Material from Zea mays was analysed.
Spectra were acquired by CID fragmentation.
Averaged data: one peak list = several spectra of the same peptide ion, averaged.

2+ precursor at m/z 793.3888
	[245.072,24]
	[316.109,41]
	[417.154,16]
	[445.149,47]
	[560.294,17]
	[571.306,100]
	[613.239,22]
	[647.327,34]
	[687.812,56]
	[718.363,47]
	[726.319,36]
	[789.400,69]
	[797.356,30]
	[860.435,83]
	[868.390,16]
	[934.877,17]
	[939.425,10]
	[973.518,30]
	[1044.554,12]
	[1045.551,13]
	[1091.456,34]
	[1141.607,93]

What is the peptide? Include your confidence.
- DEAEPALAAASN(deam)GAAVK (firm)

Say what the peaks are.
571.306: y13++ | 1141.607: y13 | 860.435: y10 | 789.400: y9 | 718.363: y8 | 445.149: b4 | 316.109: b3 | 726.319: b7 | 647.327: y7 | 797.356: b8 | 973.518: y11 | 245.072: b2 | 613.239: b6 | 560.294: y6 | 868.390: b9 | 417.154: a4 | 1045.551: y12 iso1 | 1044.554: y12 | 939.425: b10